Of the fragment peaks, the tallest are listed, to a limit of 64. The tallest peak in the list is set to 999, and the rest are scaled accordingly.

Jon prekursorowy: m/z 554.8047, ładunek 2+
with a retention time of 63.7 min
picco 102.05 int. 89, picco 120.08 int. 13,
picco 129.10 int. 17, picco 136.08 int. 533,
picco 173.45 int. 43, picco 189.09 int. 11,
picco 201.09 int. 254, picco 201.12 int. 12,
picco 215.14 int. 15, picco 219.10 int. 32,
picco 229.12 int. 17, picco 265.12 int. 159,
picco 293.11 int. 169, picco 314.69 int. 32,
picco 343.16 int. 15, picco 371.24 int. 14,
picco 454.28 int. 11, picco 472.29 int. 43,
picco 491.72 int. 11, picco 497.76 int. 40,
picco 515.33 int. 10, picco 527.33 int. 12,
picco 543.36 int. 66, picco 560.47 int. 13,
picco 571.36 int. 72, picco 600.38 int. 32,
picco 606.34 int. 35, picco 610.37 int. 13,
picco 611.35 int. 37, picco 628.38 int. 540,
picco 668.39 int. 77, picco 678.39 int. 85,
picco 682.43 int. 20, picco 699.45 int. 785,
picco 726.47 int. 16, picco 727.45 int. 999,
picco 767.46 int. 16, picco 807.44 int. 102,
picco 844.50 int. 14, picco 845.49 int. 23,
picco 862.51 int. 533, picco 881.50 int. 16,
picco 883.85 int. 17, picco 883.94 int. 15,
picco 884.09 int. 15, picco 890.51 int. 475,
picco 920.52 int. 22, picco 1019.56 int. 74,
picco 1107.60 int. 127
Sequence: RTITVGVYEA
Match confidence: confident
Modifications: none
Molecular formula: C49H81N13O16
Calculated mass: 1107.5924 Da
Share of listed intensity explained: 86%
Cleavages seen: 7 of 9
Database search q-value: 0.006
Protein: Growth arrest and DNA damage-inducible protein GADD45 alpha (GADD45A, P24522)
Measured neutral mass: 1107.595 Da
Residues the ladder does not order: R1-I3
Assignments:
mz,ion
102.05,immonium E
136.08,immonium Y
201.09,y2-H2O+
201.12,int(TV)
215.14,int(TI)
219.10,y2+
265.12,int(YE-CO)
293.11,int(YE)
314.69,b6++
371.24,b3+
454.28,b4-H2O+
472.29,b4+
543.36,a5+
571.36,b5+
600.38,a6+
610.37,b6-H2O+
611.35,b6-NH3+
628.38,b6+
699.45,a7+
727.45,b7+
862.51,a8+
890.51,b8+
1019.56,b9+

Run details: Organism(s): Homo sapiens. Which protease was used? None; the peptides were measured undigested. MS/MS acquired on Orbitrap Fusion.